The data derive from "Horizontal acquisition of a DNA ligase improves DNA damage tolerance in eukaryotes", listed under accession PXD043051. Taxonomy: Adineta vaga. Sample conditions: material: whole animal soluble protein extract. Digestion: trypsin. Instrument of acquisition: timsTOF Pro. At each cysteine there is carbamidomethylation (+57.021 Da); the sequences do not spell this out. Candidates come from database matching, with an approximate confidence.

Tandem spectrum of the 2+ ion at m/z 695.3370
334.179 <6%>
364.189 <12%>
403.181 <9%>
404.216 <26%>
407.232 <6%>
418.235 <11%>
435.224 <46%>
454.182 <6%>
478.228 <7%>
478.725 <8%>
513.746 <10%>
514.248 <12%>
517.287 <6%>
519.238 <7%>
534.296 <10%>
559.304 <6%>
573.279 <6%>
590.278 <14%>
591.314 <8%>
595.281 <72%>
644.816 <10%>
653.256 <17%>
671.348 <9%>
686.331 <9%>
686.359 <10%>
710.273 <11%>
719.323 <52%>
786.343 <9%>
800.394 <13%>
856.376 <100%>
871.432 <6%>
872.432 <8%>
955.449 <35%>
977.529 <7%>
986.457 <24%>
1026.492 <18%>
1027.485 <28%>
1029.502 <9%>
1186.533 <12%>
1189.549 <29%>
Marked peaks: 404.216: y4 | 519.238: y5 +D | 590.278: y6 +A | 719.323: y7 +E | 856.376: y8 +H | 955.449: y9 +V | 478.228: y9²⁺ | 1026.492: y10 +A | 513.746: y10²⁺ | 1189.549: y11 +Y | 595.281: y11²⁺ | 644.816: y12²⁺ +V | 364.189: b3 +TVY | 435.224: b4 +A | 534.296: b5 +V | 671.348: b6 +H | 800.394: b7 +E | 871.432: b8 +A | 986.457: b9 +D | 1186.533: b11 +AE | 407.232: a4 | 686.331: p-H2O²⁺ | 478.725: y9²⁺ iso1 | 514.248: y10²⁺ iso1
First choice: TVYAVHEADAEGK
Reliability: 99%
PTMs: none; Molecular formula: C60H92N16O22; Theoretical neutral mass: 1388.6572 Da; Precursor mass error: +1.6 ppm; Matched intensity: 78%; Neutral mass: 1388.659 Da; Residues the ladder does not order: A10-E11, G12-K13